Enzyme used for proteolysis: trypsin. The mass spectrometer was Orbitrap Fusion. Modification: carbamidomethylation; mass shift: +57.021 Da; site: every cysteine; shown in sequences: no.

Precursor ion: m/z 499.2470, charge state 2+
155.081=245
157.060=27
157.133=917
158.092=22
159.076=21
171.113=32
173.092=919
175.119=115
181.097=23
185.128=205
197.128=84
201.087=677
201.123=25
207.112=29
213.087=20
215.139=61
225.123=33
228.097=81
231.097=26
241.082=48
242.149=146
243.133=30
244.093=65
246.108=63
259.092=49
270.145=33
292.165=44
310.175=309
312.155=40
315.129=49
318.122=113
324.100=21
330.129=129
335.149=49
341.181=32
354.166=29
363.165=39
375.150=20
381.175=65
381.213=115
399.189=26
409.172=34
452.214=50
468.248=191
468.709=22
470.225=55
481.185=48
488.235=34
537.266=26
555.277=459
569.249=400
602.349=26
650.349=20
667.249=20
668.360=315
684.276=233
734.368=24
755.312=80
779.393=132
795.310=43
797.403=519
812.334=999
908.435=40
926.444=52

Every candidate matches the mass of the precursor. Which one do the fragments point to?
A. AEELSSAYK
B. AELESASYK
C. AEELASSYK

A: AEELSSAYK. How many b and y ions match? 9 for A, 6 for B and 7 for C.

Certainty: confident, 99%
Peak annotations: 159.076 is int(SA), 173.092 is a2, 201.087 is b2, 201.123 is int(LS), 215.139 is int(EL-CO), 225.123 is int(EL-H2O), 228.097 is int(SSA-H2O), 231.097 is int(EE-CO), 241.082 is int(EE-H2O), 243.133 is int(EL), 246.108 is int(SSA), 259.092 is int(EE), 292.165 is y2-H2O, 310.175 is y2, 330.129 is b3, 381.213 is y3, 409.172 is int(SSAY), 468.248 is y4, 537.266 is y5-H2O, 555.277 is y5, 650.349 is y6-H2O, 668.360 is y6, 779.393 is y7-H2O, 797.403 is y7, 908.435 is y8-H2O, 926.444 is y8
Likely also present: AIGADAYCR, charge 2, m/z 498.73; its peaks: 175.119 is y1, 185.128 is b2, 242.149 is b3, 335.149 is y2, 569.249 is y4, 684.276 is y5, 755.312 is y6, 812.334 is y7